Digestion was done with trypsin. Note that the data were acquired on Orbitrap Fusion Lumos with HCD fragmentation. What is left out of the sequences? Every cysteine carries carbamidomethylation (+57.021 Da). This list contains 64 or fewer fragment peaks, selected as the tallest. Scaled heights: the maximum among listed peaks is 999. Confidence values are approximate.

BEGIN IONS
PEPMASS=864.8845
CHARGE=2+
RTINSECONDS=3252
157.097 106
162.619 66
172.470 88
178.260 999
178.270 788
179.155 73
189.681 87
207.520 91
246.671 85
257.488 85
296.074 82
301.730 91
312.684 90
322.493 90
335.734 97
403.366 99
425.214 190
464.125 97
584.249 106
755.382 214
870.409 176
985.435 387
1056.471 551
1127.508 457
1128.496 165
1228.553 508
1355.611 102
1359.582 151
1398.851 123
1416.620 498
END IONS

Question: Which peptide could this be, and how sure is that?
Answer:
1. PSQGMTAADDFFQGTR (confidence 99%)

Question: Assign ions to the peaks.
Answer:
* 157.097 = a2
* 584.249 = b6-H2O
* 755.382 = y6
* 870.409 = y7
* 985.435 = y8
* 1056.471 = y9
* 1127.508 = y10
* 1228.553 = y11
* 1416.620 = y13